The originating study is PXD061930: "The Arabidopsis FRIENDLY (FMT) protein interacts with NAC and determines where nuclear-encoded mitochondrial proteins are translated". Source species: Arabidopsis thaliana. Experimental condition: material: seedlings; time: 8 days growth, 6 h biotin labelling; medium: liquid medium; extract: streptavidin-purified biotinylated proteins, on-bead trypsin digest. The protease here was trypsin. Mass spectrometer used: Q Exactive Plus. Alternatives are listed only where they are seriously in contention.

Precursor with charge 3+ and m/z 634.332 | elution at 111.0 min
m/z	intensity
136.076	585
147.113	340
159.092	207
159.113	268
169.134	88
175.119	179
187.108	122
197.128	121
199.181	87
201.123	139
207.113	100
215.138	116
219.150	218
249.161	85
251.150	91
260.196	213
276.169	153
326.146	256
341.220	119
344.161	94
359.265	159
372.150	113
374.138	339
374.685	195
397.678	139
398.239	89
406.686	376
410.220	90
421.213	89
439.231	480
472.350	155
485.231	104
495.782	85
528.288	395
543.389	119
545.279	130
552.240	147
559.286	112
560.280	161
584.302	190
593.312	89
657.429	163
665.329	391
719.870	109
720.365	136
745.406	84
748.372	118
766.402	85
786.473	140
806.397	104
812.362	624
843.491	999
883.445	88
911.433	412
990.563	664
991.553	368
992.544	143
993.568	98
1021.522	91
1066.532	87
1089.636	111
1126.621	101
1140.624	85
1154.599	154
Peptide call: TSHLPEM(ox)VFGENALVLK
Conf.: 99%
Chemical formula: C85H137N21O26S | Cleavages seen: 13 of 16 | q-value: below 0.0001 | Order not shown by the fragments: T1-H3, P5-E6
Matched peaks:
y8 843.491
y9 990.563
b7 812.362
b4 439.231
b8 911.433
b6 665.329
b7^2 406.686
y1 147.113
internal PEM(ox) 374.138
b3 326.146
y2 260.196
y6 657.429
y3 359.265
y4 472.350
y7 786.473
b7-18^2 397.678
y5 543.389
internal GENA 372.150
y10 1089.636
internal HL 251.150
b4-18 421.213
internal NALV 398.239
y9^2 495.782